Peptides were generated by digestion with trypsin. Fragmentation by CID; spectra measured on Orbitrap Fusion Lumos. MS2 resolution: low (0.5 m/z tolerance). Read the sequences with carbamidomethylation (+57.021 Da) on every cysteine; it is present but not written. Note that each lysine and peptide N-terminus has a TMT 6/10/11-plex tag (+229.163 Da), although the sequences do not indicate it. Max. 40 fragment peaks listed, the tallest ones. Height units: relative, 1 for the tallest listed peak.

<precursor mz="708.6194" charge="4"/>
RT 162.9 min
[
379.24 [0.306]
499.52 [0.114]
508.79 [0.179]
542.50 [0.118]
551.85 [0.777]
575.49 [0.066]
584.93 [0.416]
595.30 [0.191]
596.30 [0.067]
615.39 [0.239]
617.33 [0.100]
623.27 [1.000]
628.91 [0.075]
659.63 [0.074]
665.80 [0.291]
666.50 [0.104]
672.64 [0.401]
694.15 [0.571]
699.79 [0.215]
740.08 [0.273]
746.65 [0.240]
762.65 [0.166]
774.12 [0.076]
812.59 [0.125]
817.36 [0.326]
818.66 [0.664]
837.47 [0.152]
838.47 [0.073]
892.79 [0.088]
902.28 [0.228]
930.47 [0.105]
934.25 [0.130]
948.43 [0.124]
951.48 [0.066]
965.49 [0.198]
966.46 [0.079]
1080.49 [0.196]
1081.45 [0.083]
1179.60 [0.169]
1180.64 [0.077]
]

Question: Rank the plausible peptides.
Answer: AAQDSDLVKHEVDQELTDGFR
Chance of being right: 99%

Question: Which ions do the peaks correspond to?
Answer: y3 379.24; y5 595.30; y7 837.47; y8 965.49; y9 1080.49; y10 1179.60; y13++ 902.28; y14++ 951.48; y15+++ 672.64; y17+++ 740.08; b4 615.39; b6 817.36; b7 930.47; b9++ 694.15; b10++ 762.65; b10+++ 508.79; b11+++ 551.85; b12+++ 584.93; b13++ 934.25; b13+++ 623.27; b14+++ 665.80; b16+++ 746.65; y8-NH3 948.43; b18+++ or b11-NH3++ 818.66; y5 iso1 596.30; y7 iso1 838.47; y8 iso1 966.46; y9 iso1 1081.45; y10 iso1 1180.64

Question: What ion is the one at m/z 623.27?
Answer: The peak at m/z 623.27 is assigned to b13+++, which represents the first 13 residues (AAQDSDLVKHEVD), charge 3+.